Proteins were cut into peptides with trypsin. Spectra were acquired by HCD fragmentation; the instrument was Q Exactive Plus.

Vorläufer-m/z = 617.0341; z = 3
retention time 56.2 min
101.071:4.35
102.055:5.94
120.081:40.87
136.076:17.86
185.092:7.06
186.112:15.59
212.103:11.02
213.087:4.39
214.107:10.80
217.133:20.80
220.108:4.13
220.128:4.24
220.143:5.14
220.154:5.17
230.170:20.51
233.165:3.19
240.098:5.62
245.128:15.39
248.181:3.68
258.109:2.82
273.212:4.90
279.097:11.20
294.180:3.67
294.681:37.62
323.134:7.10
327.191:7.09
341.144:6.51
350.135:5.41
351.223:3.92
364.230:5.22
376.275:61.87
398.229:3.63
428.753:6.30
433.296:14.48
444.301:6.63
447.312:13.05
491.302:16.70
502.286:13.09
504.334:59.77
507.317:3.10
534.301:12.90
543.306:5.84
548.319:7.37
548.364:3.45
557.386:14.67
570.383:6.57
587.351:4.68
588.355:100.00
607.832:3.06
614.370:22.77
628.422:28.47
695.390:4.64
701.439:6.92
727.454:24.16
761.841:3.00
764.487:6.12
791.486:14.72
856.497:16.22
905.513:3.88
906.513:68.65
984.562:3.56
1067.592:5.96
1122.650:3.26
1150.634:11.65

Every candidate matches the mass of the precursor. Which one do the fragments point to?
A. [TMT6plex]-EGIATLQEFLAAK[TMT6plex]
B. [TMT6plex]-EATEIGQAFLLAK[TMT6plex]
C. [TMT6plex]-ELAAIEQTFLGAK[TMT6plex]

C. Matches (b and y ions) = 2 for A, 2 for B and 8 for C.

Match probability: 0.99
Peak labels:
101.071: Q immonium
102.055: E immonium
120.081: F immonium
230.170: tag ion
376.275: y1
444.301: a2
447.312: y2
504.334: y3
614.370: b4
727.454: b5
764.487: y5
856.497: b6
984.562: b7
1067.592: b8-H2O